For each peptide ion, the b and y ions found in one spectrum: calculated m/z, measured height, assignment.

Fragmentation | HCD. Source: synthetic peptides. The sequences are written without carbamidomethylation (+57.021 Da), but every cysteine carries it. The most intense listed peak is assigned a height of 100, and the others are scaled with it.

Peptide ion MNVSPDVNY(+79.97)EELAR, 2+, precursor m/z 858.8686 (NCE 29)
175.119,4 = y1
246.091,63 = b2
246.156,4 = y2
345.159,30 = b3
359.240,4 = y3
432.191,17 = b4
488.283,4 = y4
617.325,4 = y5
643.277,64 = y10^2+
644.271,2 = b6
686.793,25 = y11^2+
736.327,2 = y12^2+
743.339,1 = b7
860.355,7 = y6
974.398,23 = y7
1073.466,13 = y8
1188.493,13 = y9
1285.546,100 = y10
1372.578,35 = y11
1471.646,8 = y12

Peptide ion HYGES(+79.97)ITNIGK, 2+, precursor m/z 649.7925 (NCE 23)
147.113,21 = y1
204.134,67 = y2
301.130,100 = b2
317.218,19 = y3
431.261,16 = y4
532.309,25 = y5
645.393,17 = y6
982.367,19 = b8
998.455,86 = y9
1095.451,36 = b9
1152.472,19 = b10
1161.519,28 = y10

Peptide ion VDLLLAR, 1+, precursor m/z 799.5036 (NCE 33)
175.119,25 = y1
215.103,2 = b2
246.156,4 = y2
328.187,30 = b3
359.240,3 = y3
441.271,16 = b4
472.324,2 = y4
554.355,5 = b5
585.408,100 = y5
625.392,2 = b6